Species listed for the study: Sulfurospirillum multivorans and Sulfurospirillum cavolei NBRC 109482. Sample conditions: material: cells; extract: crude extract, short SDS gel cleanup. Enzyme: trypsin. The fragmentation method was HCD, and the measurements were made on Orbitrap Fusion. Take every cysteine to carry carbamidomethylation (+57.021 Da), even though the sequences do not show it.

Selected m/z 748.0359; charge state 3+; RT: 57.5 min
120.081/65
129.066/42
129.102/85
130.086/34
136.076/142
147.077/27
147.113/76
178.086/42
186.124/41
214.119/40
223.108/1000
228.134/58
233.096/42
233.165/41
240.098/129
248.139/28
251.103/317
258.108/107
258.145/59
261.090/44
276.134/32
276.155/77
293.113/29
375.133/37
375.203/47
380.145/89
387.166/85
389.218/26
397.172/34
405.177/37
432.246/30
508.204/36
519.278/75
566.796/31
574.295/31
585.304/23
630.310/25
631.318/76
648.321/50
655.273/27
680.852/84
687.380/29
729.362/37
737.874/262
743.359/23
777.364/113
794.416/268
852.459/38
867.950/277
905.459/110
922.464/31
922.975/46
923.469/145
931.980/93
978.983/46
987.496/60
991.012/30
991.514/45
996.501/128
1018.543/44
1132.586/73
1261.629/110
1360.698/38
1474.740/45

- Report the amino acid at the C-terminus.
  Lysine, written K.

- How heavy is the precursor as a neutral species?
  The value is 2241.086 Da, the product of (m/z − 1.00728) and 3.

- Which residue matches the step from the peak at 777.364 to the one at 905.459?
  gap=128.095; residue=lysine (K); residue mass=128.095

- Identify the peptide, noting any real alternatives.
  SYEQFLNVENLKEESGVEK (prob. 99%)

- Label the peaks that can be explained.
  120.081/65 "immonium F"
129.066/42 "unassigned"
129.102/85 "y1-H2O"
130.086/34 "y1-NH3"
136.076/142 "immonium Y"
147.077/27 "unassigned"
147.113/76 "y1"
178.086/42 "unassigned"
186.124/41 "NV-CO internal"
214.119/40 "NV internal"
223.108/1000 "a2"
228.134/58 "LN internal"
233.096/42 "unassigned"
233.165/41 "unassigned"
240.098/129 "EQ-H2O internal"
248.139/28 "QF-CO internal"
251.103/317 "b2"
258.108/107 "EQ internal"
258.145/59 "y2-H2O"
261.090/44 "unassigned"
276.134/32 "QF internal"
276.155/77 "y2"
293.113/29 "YE internal"
375.133/37 "unassigned"
375.203/47 "FLN internal"
380.145/89 "b3"
387.166/85 "EQF-H2O internal"
389.218/26 "QFL internal"
397.172/34 "unassigned"
405.177/37 "EQF internal"
432.246/30 "y4"
508.204/36 "b4"
519.278/75 "y5"
566.796/31 "y10^2+"
574.295/31 "unassigned"
585.304/23 "unassigned"
630.310/25 "y6-H2O"
631.318/76 "y11^2+"
648.321/50 "y6"
655.273/27 "b5"
680.852/84 "y12^2+"
687.380/29 "unassigned"
729.362/37 "y13-NH3^2+"
737.874/262 "y13^2+"
743.359/23 "unassigned"
777.364/113 "y7"
794.416/268 "y14^2+"
852.459/38 "unassigned"
867.950/277 "y15^2+"
905.459/110 "y8"
922.464/31 "unassigned"
922.975/46 "y16-H2O^2+"
923.469/145 "y16-NH3^2+"
931.980/93 "y16^2+"
978.983/46 "unassigned"
987.496/60 "y17-H2O^2+"
991.012/30 "unassigned"
991.514/45 "unassigned"
996.501/128 "y17^2+"
1018.543/44 "y9"
1132.586/73 "y10"
1261.629/110 "y11"
1360.698/38 "y12"
1474.740/45 "y13"

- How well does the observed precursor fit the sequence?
  The m/z calculates to 748.0340, so the error is +2.6 ppm.

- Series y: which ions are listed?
  y1, y2, y4, y5, y6, y7, y8, y9, y10, y11, y12, y13, y14, y15, y16 and y17.